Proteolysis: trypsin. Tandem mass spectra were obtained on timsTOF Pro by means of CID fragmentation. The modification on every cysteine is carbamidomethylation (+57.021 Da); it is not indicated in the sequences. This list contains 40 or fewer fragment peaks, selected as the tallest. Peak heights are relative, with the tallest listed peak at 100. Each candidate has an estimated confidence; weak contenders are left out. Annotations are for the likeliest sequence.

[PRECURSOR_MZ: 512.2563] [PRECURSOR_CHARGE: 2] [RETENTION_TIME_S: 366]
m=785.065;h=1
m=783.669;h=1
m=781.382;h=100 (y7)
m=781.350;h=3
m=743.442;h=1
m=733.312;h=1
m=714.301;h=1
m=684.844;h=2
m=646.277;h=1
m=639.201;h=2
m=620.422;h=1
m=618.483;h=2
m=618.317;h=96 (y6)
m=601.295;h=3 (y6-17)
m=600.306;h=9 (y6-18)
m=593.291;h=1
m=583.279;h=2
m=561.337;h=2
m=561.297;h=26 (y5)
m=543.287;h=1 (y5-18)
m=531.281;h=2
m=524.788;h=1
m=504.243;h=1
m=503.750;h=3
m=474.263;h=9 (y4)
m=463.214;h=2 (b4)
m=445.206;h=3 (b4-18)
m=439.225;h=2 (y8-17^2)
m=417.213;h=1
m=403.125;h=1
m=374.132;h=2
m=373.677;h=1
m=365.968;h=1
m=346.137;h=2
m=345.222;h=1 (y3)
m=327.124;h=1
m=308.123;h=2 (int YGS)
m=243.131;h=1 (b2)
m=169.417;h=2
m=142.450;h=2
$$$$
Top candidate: ELYGSEAVR, probability 99%
Mass error: -5.1 ppm; Explained intensity: 85%; Order not fixed by the main ion series: E1-L2, A7-R9